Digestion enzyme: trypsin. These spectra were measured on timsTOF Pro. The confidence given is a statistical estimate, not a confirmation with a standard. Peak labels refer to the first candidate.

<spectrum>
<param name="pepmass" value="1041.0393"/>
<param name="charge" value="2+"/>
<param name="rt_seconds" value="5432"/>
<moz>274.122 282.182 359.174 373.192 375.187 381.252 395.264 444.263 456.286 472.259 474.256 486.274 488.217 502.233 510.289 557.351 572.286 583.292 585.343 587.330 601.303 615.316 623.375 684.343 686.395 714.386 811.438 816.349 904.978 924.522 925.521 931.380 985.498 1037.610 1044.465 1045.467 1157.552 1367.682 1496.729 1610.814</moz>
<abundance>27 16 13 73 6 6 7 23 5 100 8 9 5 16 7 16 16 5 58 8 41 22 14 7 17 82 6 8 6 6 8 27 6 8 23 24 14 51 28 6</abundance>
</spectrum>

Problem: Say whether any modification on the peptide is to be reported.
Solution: Yes, the peptide has carbamidomethylation on C2.

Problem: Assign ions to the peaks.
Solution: 572.286 (y4), 816.349 (y6), 931.380 (y7), 1044.465 (y8), 1157.552 (y9), 1367.682 (y11), 684.343 (y11^2), 1496.729 (y12), 274.122 (b2), 373.192 (b3), 472.259 (b4), 585.343 (b5), 714.386 (b6), 811.438 (b7), 924.522 (b8), 1037.610 (b9), 444.263 (a4), 557.351 (a5), 686.395 (a6), 359.174 (int(C[Carbamidomethyl]VV)), 1045.467 (y8 M+1)

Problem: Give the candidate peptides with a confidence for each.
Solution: IC[Carbamidomethyl]VVIEPLLIDEDYYAR 0.99

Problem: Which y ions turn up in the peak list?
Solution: y4, y6, y7, y8, y9, y11 and y12.